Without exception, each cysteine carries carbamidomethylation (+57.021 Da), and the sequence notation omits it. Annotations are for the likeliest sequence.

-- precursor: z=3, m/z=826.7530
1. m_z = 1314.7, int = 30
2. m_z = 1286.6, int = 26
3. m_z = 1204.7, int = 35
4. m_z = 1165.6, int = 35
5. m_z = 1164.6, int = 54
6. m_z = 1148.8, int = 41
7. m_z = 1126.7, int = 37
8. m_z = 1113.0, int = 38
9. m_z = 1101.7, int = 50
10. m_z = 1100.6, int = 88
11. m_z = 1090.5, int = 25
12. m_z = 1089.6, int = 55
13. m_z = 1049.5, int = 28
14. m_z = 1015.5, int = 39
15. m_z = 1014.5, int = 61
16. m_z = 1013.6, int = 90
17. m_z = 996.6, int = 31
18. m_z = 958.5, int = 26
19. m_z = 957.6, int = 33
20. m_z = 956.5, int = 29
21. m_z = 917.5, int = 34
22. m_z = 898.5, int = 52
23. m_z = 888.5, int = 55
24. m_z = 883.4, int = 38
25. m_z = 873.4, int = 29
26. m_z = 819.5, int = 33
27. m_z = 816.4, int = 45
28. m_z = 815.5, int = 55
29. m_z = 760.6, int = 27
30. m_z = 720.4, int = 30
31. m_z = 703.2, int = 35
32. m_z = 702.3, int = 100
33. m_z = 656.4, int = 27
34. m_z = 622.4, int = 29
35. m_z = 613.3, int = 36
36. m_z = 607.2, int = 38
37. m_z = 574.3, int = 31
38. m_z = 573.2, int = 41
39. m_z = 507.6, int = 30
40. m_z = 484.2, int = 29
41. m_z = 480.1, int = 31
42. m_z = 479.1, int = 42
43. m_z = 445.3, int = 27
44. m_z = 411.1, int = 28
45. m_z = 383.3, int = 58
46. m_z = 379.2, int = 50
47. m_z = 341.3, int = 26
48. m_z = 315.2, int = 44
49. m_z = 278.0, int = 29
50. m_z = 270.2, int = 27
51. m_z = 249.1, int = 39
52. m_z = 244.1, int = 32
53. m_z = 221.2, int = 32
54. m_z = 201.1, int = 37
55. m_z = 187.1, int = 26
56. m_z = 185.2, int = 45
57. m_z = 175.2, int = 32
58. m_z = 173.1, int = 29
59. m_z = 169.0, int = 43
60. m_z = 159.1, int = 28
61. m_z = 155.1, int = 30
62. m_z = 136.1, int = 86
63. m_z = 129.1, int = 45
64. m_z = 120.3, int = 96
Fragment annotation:
  120.3 Imm-F
  136.1 Imm-Y
  175.2 y1
  201.1 a2
  379.2 y3
  484.2 b4
  607.2 y5
  613.3 b5
  622.4 b12++
  720.4 y6
  760.6 b6
  883.4 y7
  888.5 b7
  996.6 y8
  1049.5 y9-H2O
  1089.6 b10
  1090.5 b10 isotope
  1164.6 y10
  1165.6 y10 isotope
  1314.7 b13
Possible sequences: {"DIRVEFQSGGPGAPALYLLDGM(+15.99)R": "99%"}
Chemical formula: C109H172N30O34S | Calculated mass: 2477.2373 Da | Precursor mass error: -0.0 ppm | Explained intensity: 32% | Backbone bonds with an ion: 13 of 22 | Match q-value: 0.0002 | Species: Mycolicibacterium smegmatis | Observed mass: 2477.237 Da

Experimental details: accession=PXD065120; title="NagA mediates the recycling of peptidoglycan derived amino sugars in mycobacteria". The sample analysed here came from Mycolicibacterium smegmatis. Experimental condition: material: whole cells; medium: Middlebrook 7H9; time: mid-exponential phase (OD600 0.8); genotype: wild type. The enzyme used for digestion was trypsin. The data come from Orbitrap Fusion. Expect fragment mass errors of up to 0.5 m/z.